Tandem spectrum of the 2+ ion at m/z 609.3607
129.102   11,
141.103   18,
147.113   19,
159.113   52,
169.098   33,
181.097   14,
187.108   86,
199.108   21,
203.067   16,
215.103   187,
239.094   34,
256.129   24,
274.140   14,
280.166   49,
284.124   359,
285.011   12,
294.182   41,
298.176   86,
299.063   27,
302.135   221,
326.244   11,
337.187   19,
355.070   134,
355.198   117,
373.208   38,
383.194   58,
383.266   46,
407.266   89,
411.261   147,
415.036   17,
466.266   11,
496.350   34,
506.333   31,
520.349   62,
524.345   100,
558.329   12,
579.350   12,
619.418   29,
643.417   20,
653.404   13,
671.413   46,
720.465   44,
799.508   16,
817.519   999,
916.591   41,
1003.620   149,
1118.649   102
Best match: VDSVPTVILFK
Conf.: confident
Runners-up: none
Mods: none
Calculated monoisotopic mass: 1216.7067 Da
Precursor error: +0.1 ppm
Bonds covered: 10 of 10
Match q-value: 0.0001
From protein: Glutaredoxin-3 (LOC113505840, A0A7E5WW12)
Residues: 74-84
Precursor neutral mass: 1216.707 Da
Fragment ions:
129.102: y1-H2O
147.113: y1
181.097: internal PT-H2O
187.108: a2
199.108: internal PT
203.067: internal DS
215.103: b2
274.140: a3
280.166: internal VPT-H2O
284.124: b3-H2O
294.182: y2
298.176: internal VPT
302.135: b3
326.244: internal VIL
383.194: b4-H2O
407.266: y3
411.261: internal PTVI
520.349: y4
524.345: internal PTVIL
619.418: y5
671.413: internal PTVILF
720.465: y6
799.508: y7-H2O
817.519: y7
916.591: y8
1003.620: y9
1118.649: y10

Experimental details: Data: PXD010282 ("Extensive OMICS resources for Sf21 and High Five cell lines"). Organisms in this study: Spodoptera frugiperda and Trichoplusia ni. Digestion enzyme: trypsin. Multiply charged fragments may be listed at their singly charged m/z, since the data were charge-deconvoluted.